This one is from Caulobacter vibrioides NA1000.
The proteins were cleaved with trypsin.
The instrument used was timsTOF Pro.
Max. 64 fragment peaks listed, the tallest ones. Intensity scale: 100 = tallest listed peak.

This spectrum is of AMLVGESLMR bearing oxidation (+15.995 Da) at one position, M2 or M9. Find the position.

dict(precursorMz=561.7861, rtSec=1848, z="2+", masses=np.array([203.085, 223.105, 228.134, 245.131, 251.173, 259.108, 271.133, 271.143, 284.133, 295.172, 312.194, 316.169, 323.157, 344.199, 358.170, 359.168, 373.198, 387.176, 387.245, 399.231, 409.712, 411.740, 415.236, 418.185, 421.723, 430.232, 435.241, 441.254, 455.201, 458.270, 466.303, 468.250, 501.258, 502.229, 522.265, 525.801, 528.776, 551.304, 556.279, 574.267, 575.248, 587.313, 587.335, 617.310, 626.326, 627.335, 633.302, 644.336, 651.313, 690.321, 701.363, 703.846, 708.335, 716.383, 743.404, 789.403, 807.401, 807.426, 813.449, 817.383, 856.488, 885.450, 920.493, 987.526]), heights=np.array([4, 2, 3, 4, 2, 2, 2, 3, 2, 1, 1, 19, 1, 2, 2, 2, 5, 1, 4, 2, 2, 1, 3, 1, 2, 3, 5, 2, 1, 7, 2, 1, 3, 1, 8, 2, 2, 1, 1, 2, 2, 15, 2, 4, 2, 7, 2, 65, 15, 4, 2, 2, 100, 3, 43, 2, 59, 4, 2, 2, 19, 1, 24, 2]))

M9 accounts for y6 at 708.335, y7 at 807.401 and y8 at 920.493, which M2 cannot do. The site is M9, that is, AMLVGESLM(ox)R.

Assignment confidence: secure, 99%
Ions assigned: y6 708.335, y6-CH4SO 644.336, y7 807.401, y7-CH4SO 743.404, y8 920.493, y8-CH4SO 856.488, b3 316.169, y5-CH4SO 587.313, y5 651.313, y4 522.265, y4-CH4SO 458.270, y3 435.241, ML internal 245.131, y6-H2O 690.321, b2 203.085, a4 387.245, b4 415.236, y5-H2O 633.302, MLV internal 344.199, y9-CH4SO 987.526, y7-H2O 789.403